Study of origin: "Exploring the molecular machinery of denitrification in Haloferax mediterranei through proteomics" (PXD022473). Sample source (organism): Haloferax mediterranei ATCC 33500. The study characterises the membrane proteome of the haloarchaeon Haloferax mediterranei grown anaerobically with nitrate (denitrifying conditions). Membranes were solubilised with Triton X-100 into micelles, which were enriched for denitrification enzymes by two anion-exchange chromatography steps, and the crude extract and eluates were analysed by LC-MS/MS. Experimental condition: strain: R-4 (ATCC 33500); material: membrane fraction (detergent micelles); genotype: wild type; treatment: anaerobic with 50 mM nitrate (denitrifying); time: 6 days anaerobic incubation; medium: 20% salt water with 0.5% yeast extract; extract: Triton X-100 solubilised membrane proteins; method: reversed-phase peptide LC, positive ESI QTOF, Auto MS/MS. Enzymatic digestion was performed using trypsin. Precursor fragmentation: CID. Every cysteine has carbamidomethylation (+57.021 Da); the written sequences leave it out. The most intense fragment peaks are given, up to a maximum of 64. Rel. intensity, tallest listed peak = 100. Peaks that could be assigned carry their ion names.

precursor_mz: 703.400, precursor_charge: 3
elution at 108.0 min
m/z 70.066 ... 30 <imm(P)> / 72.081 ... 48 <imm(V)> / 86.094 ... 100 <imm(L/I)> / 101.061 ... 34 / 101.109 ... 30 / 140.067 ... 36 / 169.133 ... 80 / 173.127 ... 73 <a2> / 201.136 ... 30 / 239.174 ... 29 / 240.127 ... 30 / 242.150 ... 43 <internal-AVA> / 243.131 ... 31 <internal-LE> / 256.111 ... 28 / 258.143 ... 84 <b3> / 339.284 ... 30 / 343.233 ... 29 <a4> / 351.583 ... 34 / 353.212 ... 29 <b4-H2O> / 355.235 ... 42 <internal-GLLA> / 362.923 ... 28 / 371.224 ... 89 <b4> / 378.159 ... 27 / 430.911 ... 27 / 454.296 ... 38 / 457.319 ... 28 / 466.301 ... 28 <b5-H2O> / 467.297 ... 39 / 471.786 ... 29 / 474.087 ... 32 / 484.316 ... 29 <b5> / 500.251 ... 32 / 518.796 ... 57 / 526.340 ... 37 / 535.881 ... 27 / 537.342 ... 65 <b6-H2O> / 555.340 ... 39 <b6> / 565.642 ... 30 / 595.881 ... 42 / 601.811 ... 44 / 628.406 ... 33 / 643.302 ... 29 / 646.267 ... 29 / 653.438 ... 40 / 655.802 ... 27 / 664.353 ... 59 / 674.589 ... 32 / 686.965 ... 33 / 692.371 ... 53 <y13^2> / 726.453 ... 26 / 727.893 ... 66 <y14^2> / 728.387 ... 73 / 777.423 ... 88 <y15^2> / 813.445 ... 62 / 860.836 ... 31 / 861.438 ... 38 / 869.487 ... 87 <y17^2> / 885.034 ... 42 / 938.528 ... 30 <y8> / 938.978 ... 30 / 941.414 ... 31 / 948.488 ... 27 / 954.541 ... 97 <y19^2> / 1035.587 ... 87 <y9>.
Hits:
1. TVGLLAVAGGSFPVTALEHLR - fairly high
Monoisotopic mass: 2107.1790 Da
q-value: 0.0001
From protein: FMN reductase (ssuE1, I3R8J6)
Taxon: Haloferax mediterranei
Order taken from the database: T1-V2, G9-F12, V14-R21